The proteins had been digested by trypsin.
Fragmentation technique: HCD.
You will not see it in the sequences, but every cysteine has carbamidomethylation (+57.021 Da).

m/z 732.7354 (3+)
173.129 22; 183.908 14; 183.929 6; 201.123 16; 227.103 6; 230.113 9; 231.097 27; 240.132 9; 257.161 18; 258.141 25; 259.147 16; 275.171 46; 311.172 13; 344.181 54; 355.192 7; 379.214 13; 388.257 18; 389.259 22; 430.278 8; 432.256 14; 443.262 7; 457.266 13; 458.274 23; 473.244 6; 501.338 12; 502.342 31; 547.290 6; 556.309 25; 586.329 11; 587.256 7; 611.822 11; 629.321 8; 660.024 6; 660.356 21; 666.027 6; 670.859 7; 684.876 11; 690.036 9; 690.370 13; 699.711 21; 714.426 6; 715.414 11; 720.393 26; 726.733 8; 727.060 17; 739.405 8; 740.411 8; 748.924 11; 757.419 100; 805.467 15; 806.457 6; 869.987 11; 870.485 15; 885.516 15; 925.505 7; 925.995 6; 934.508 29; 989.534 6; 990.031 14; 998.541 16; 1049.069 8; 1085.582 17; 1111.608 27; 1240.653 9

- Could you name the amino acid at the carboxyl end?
  That is lysine (K).

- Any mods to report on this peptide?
  None.

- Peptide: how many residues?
  Peptide length = 18 residues.

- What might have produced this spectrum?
    VTQEEIKKEPEKPIDREK (almost certain, 99%)

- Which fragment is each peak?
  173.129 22 [a(2)]; 183.908 14 [n/a]; 183.929 6 [n/a]; 201.123 16 [b(2)]; 227.103 6 [int. EP]; 230.113 9 [int. TQ]; 231.097 27 [n/a]; 240.132 9 [n/a]; 257.161 18 [n/a]; 258.141 25 [n/a]; 259.147 16 [n/a]; 275.171 46 [n/a]; 311.172 13 [b(3)-H2O]; 344.181 54 [n/a]; 355.192 7 [n/a]; 379.214 13 [y(6)^2]; 388.257 18 [n/a]; 389.259 22 [n/a]; 430.278 8 [n/a]; 432.256 14 [y(3)]; 443.262 7 [y(7)^2]; 457.266 13 [n/a]; 458.274 23 [n/a]; 473.244 6 [n/a]; 501.338 12 [n/a]; 502.342 31 [n/a]; 547.290 6 [n/a]; 556.309 25 [y(9)^2]; 586.329 11 [n/a]; 587.256 7 [n/a]; 611.822 11 [y(10)-H2O^2]; 629.321 8 [n/a]; 660.024 6 [n/a]; 660.356 21 [n/a]; 666.027 6 [y(16)^3]; 670.859 7 [n/a]; 684.876 11 [y(11)^2]; 690.036 9 [n/a]; 690.370 13 [n/a]; 699.711 21 [y(17)^3]; 714.426 6 [n/a]; 715.414 11 [n/a]; 720.393 26 [b(12)^2]; 726.733 8 [precursor-H2O^3]; 727.060 17 [precursor-NH3^3]; 739.405 8 [y(6)-H2O]; 740.411 8 [y(12)-NH3^2]; 748.924 11 [y(12)^2]; 757.419 100 [y(6)]; 805.467 15 [y(13)^2]; 806.457 6 [n/a]; 869.987 11 [y(14)^2]; 870.485 15 [y(14)^2 isotope]; 885.516 15 [y(7)]; 925.505 7 [y(15)-H2O^2]; 925.995 6 [y(15)-NH3^2]; 934.508 29 [y(15)^2]; 989.534 6 [y(16)-H2O^2]; 990.031 14 [y(16)-NH3^2]; 998.541 16 [y(16)^2]; 1049.069 8 [y(17)^2]; 1085.582 17 [b(9)]; 1111.608 27 [y(9)]; 1240.653 9 [y(10)]